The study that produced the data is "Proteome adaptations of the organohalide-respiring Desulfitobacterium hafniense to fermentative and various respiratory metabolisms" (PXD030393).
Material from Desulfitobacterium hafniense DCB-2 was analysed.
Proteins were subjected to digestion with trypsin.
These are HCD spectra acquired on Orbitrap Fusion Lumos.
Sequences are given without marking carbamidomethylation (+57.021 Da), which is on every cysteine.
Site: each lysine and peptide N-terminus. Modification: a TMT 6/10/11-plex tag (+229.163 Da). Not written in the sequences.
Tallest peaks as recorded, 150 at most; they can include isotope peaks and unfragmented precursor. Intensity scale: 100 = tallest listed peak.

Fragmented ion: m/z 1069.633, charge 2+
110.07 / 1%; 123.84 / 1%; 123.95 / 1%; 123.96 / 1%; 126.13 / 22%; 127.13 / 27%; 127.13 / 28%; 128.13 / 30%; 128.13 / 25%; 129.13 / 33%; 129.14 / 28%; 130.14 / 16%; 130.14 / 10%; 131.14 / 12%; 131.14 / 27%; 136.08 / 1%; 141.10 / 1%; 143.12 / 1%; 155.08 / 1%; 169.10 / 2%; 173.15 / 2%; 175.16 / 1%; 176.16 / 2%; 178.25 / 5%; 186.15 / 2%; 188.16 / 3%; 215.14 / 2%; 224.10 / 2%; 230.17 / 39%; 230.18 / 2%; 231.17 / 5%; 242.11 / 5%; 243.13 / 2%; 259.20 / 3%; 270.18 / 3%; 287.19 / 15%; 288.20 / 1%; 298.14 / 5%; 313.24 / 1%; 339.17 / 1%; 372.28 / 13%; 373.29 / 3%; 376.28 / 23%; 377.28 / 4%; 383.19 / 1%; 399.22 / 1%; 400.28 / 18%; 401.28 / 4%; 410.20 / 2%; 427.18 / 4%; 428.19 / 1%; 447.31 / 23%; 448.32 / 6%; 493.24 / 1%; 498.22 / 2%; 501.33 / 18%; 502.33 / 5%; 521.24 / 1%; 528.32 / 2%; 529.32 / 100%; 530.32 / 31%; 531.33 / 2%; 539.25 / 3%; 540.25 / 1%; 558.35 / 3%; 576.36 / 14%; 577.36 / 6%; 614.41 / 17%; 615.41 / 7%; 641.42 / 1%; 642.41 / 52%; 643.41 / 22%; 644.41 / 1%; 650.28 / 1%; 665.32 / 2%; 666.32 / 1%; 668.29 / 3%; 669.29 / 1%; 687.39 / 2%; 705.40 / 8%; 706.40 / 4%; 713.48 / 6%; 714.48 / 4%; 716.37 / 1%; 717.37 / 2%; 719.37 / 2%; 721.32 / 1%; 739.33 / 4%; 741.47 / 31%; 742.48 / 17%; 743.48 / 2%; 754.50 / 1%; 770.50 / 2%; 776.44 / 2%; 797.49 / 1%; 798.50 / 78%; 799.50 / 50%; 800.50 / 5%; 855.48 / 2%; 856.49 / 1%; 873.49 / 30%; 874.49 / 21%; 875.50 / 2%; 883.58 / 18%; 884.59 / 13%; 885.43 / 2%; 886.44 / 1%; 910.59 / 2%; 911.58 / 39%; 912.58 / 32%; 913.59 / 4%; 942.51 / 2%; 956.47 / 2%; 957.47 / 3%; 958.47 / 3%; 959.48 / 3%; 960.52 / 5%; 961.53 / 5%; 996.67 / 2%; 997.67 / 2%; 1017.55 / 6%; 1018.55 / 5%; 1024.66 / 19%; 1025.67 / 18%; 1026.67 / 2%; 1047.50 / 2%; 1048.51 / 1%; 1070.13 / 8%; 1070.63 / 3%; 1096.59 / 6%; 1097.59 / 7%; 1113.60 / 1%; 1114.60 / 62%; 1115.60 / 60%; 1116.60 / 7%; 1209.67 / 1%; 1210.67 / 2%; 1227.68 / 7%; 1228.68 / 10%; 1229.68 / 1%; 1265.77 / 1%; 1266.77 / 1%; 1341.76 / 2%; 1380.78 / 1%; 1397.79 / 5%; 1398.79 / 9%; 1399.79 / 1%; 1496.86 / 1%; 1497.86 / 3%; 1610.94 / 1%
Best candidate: GLEIVGIIPGSPAEEAK
Confidence: confident
Modified residues: only the fixed ones
Elemental formula: C91[13C]8H166N20[15N]2O29
Explained intensity: 93%
Backbone bonds with an ion: 16 of 16
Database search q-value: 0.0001
From protein: Carboxyl-terminal protease (Dhaf_4427, B8FVN0)
Assigned peaks: 126.13 = reporter ion, 127.13 = reporter ion, 127.13 = reporter ion, 128.13 = reporter ion, 128.13 = reporter ion, 129.13 = reporter ion, 129.14 = reporter ion, 130.14 = reporter ion, 130.14 = reporter ion, 131.14 = reporter ion, 131.14 = reporter ion, 141.10 = int PA-CO, 155.08 = int PG, 169.10 = int PA, 215.14 = int LE-CO, 224.10 = int PGS-H2O, 230.17 = whole tag, 231.17 = whole tag iso1, 242.11 = int PGS, 243.13 = int LE, 259.20 = a1, 270.18 = int IVG, 287.19 = b1, 288.20 = b1 iso1, 298.14 = int PAE, 339.17 = int PGSP, 372.28 = a2, 373.29 = a2 iso1, 376.28 = y1, 377.28 = y1 iso1, 399.22 = int EIVG, 400.28 = b2, 401.28 = b2 iso1, 410.20 = int PGSPA, 427.18 = int PAEE, 428.19 = int PAEE iso1, 447.31 = y2, 448.32 = y2 iso1, 498.22 = int PAEEA, 501.33 = a3, 502.33 = a3 iso1, 529.32 = b3, 530.32 = b3 iso1, 531.33 = b3 iso2, 539.25 = int PGSPAE, 540.25 = int PGSPAE iso1, 558.35 = y3-H2O, 576.36 = y3, 577.36 = y3 iso1, 614.41 = a4, 615.41 = a4 iso1, 642.41 = b4, 643.41 = b4 iso1, 644.41 = b4 iso2, 687.39 = y4-H2O, 705.40 = y4, 706.40 = y4 iso1, 713.48 = a5, 714.48 = a5 iso1, 741.47 = b5, 742.48 = b5 iso1, 743.48 = b5 iso2, 770.50 = a6, 776.44 = y5, 798.50 = b6, 799.50 = b6 iso1, 800.50 = b6 iso2, 855.48 = y6-H2O, 856.49 = y6-H2O iso1, 873.49 = y6, 874.49 = y6 iso1, 875.50 = y6 iso2, 883.58 = a7, 884.59 = a7 iso1, 911.58 = b7, 912.58 = b7 iso1, 913.59 = b7 iso2, 942.51 = y7-H2O, 960.52 = y7, 961.53 = y7 iso1, 996.67 = a8, 997.67 = a8 iso1, 1017.55 = y8, 1018.55 = y8 iso1, 1024.66 = b8, 1025.67 = b8 iso1, 1026.67 = b8 iso2, 1096.59 = y9-H2O, 1097.59 = y9-H2O iso1, 1114.60 = y9, 1115.60 = y9 iso1, 1116.60 = y9 iso2, 1209.67 = y10-H2O, 1210.67 = y10-H2O iso1, 1227.68 = y10, 1228.68 = y10 iso1, 1229.68 = y10 iso2, 1265.77 = b11, 1266.77 = b11 iso1, 1397.79 = y12, 1496.86 = y13, 1497.86 = y13 iso1